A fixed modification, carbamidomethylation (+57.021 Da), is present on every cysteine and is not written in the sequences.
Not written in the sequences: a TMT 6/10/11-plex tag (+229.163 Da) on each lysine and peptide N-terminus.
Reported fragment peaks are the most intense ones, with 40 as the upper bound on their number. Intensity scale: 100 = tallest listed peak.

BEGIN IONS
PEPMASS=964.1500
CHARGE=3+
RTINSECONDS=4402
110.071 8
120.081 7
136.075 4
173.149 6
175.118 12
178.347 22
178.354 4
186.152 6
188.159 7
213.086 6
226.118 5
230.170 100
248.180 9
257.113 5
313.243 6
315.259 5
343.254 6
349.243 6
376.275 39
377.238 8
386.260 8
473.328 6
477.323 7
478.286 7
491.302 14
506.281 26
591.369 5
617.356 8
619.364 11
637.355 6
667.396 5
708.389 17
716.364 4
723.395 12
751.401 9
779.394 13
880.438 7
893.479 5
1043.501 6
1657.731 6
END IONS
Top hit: FELCPKPDLCEYGDACTK
Probability: 0.99
Modifications: only the fixed ones
Molecular formula: C118[13C]12H203N26[15N]3O38S3
Precursor mass error: -1.3 ppm
Matched intensity: 70%
Observed mass: 2889.428 Da
Peaks accounted for: 376.275 = y1, 477.323 = y2, 637.355 = y3, 708.389 = y4, 880.438 = y6, 1043.501 = y7, 1657.731 = y12, 377.238 = b1, 506.281 = b2, 619.364 = b3, 779.394 = b4, 617.356 = b6++, 723.395 = b8++, 349.243 = a1, 478.286 = a2, 591.369 = a3, 751.401 = a4, 213.086 = int PD, 667.396 = int PKPD, 120.081 = immonium F, 136.075 = immonium Y, 230.170 = cleaved tag

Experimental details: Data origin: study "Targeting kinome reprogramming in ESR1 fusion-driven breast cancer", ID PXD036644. Organisms in this study: Homo sapiens and Mus musculus. Experimental condition: material: patient-derived xenograft tumor; clinical group: ER-positive breast cancer; fraction: 05. The peptides come from proteins digested with trypsin. Fragmentation by HCD; spectra measured on LTQ Orbitrap.